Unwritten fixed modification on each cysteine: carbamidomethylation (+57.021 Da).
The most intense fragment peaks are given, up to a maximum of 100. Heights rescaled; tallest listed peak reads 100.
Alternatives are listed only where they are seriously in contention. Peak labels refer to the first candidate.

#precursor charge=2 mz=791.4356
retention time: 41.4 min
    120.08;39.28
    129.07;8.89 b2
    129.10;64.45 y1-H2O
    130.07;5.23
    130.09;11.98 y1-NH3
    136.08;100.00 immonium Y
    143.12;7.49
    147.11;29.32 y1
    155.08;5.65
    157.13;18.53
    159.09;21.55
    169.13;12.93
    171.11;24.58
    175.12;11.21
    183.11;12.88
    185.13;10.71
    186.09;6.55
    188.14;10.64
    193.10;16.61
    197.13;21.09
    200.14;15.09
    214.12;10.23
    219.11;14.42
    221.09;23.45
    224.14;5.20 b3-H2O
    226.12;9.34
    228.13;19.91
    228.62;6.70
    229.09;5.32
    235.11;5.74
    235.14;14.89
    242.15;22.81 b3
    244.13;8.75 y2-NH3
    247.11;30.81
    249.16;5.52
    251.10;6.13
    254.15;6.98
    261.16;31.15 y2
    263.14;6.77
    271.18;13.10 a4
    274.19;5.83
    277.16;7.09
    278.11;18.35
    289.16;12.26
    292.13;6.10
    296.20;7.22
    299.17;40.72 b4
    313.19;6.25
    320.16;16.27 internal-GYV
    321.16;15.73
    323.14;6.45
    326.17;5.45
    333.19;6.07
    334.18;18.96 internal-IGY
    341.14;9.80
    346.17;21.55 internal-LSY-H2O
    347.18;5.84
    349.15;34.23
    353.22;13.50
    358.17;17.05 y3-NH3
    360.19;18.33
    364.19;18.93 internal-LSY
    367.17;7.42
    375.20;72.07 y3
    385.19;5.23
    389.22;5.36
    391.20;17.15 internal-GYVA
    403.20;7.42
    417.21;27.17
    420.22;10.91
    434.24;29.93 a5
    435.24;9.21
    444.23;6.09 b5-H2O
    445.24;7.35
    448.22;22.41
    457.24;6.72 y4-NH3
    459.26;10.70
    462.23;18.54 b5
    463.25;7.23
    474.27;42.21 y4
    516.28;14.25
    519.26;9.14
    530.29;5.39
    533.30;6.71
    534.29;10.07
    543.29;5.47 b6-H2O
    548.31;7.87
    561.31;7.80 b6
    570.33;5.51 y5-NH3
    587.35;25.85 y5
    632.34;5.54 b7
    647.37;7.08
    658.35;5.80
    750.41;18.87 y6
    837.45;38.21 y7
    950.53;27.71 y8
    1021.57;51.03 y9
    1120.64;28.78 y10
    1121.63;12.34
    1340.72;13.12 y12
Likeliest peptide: GAIGYVALSYLVNNK
Confidence: firm
Mass error: +0.3 ppm
Share of listed intensity explained: 52%
Cleavages seen: 13 of 14
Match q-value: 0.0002
Measured neutral mass: 1580.857 Da
Order not fixed by the main ion series: G1-A2

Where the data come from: Proteolytic enzyme: trypsin. MS instrument: Q Exactive HF | fragmentation: HCD.